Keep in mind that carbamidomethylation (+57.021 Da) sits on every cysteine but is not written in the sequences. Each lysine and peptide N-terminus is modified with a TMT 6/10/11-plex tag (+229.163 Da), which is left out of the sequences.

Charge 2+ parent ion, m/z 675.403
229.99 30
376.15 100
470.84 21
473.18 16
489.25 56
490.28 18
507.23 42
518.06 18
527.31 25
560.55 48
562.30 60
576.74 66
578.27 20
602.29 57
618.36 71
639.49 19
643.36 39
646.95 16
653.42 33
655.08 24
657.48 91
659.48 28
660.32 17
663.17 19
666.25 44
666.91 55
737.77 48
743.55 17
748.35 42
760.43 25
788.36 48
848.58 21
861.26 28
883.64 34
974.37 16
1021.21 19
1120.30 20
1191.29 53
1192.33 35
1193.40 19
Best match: STALWWK
How sure: probable, 95%
Molecular formula: C60[13C]8H102N12[15N]2O14; Theoretical neutral mass: 1348.7909 Da; Share of listed intensity explained: 32%; Bonds covered: 4 of 6; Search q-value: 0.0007; Cleavage: one end was not made by the enzyme
Fragment assignments: y1 376.15 | b3 489.25 | b3+i 490.28 | y2 562.30 | b4 602.29 | p-H2O²⁺ 666.25 | y3 748.35 | a5 760.43 | b5 788.36 | b6 974.37

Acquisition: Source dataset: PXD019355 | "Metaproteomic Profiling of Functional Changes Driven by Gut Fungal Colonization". The analysed material came from Mus musculus. The sample: material: jejunal tissue. Protease: trypsin. Tandem mass spectra were obtained on Orbitrap Fusion Lumos by means of CID fragmentation. Fragments were measured at unit resolution, so match them within 0.5 m/z.